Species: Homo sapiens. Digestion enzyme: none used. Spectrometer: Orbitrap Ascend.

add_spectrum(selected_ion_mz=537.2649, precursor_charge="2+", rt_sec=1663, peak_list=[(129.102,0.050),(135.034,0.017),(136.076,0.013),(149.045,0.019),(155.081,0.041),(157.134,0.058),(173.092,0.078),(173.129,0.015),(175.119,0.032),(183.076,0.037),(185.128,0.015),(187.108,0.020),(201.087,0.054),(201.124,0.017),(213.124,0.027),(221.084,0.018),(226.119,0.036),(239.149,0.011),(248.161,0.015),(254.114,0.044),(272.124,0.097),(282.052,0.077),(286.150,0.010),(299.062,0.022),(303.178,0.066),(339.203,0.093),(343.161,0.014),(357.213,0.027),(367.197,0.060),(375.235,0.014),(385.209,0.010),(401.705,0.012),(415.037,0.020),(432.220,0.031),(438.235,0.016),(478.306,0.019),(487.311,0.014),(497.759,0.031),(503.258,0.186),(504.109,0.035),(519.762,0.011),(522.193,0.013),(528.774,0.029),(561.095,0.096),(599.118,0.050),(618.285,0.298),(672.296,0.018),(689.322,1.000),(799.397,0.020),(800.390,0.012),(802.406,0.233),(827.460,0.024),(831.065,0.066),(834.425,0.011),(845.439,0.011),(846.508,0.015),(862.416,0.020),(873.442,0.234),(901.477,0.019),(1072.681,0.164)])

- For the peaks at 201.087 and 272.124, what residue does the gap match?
  The difference is 71.037, which corresponds to alanine (A), residue mass 71.037.

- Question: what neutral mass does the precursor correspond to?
  1072.515 Da = 2 × (m/z − 1.00728).

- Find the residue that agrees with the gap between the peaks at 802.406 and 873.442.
  With a residue mass of 71.037, alanine (A) matches the gap of 71.036.

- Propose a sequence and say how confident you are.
  EAAIADAEQR (prob. 0.99)

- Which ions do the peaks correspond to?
  157.134 -> int. AI-CO, 173.092 -> a(2), 175.119 -> y(1), 183.076 -> b(2)-H2O, 185.128 -> int. AI, 201.087 -> b(2), 254.114 -> b(3)-H2O, 272.124 -> b(3), 286.150 -> y(2)-NH3, 303.178 -> y(2), 357.213 -> a(4), 367.197 -> b(4)-H2O, 385.209 -> b(4), 401.705 -> y(7)++, 432.220 -> y(3), 438.235 -> b(5)-H2O, 503.258 -> y(4), 618.285 -> y(5), 672.296 -> y(6)-NH3, 689.322 -> y(6), 802.406 -> y(7), 873.442 -> y(8)

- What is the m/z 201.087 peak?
  m/z 201.087 is due to b(2), that is, the first 2 residues (EA), charge 1+.